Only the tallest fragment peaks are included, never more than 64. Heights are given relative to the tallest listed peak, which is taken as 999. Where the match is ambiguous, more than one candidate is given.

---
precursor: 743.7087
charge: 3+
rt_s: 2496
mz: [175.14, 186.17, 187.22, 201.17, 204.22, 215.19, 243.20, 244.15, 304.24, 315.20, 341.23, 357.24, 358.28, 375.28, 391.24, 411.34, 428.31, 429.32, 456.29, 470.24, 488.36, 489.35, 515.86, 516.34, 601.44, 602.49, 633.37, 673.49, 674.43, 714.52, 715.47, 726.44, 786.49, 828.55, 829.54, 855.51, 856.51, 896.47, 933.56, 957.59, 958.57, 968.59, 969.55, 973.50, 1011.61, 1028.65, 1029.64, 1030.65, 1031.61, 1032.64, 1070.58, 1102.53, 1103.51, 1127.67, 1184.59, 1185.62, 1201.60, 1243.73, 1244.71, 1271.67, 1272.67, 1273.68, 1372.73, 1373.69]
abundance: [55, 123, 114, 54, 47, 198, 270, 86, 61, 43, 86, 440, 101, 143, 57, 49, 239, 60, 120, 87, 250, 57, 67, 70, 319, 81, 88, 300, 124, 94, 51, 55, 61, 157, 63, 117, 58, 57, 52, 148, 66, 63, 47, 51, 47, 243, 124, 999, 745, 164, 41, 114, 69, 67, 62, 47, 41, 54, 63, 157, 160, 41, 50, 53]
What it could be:
#1 IEFENPNEEVAENLILAER (very high)
PTMs: none | Mass error: +3.7 ppm | Explained intensity: 44% | From protein: Zinc-ribbon domain-containing protein (Nmar_0209, A9A2X7) | Protein positions: 67-85 | Measured neutral mass: 2228.104 Da | Order not fixed by the main ion series: I1-E2, F3-N5, P6-E8
Fragment annotation: 175.14 (y_1), 304.24 (y_2), 375.28 (y_3), 488.36 (y_4), 601.44 (y_5), 714.52 (y_6), 828.55 (y_7), 957.59 (y_8), 1028.65 (y_9), 1127.67 (y_10), 243.20 (b_2), 633.37 (b_5), 973.50 (b_8), 1102.53 (b_9), 1201.60 (b_10), 1272.67 (b_11), 357.24 (y_3-H2O), 1011.61 (y_9-NH3), 1184.59 (b_10-NH3), 215.19 (a_2), 489.35 (y_4 isotope), 602.49 (y_5 isotope), 715.47 (y_6 isotope), 829.54 (y_7 isotope), 958.57 (y_8 isotope), 1029.64 (y_9 isotope), 1103.51 (b_9 isotope), 1185.62 (b_10-NH3 isotope), 1273.68 (b_11 isotope)

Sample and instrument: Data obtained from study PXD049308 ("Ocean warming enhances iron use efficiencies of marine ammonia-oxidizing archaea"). The sample was taken from Nitrosopumilus maritimus SCM1. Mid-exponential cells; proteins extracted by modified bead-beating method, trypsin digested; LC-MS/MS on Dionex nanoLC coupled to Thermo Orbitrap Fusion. The peptides come from proteins digested with trypsin. Instrument: Orbitrap Fusion. Fragments were measured at unit resolution, so match them within 0.5 m/z.